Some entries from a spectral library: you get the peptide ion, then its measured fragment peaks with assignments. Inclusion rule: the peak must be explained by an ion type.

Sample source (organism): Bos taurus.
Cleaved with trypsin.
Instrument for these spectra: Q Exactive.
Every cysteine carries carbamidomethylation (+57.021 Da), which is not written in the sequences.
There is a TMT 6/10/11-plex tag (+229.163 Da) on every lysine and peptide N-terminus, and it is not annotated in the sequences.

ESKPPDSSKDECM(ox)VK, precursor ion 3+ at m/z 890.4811
230.1701	39	tag ion
331.2168	3	a1
359.2122	5	b1
376.2754	11	y1
402.2527	3	b3^2
446.2471	2	b2
475.3419	3	y2
556.8192	11	b6^2
747.4011	12	y9-64^2
771.0810	4	y14^3
775.5070	4	a3
779.4047	4	y9^2
803.5006	15	b3
847.4527	5	y5-64
869.1494	100	prec-64^3
879.9905	8	b10^2
884.4740	4	prec-18^3
893.4493	2	y5-18
911.4495	2	y5
933.9720	3	y12^2
944.5173	3	b11^2
1112.6354	12	b6
Estimated confidence: near certain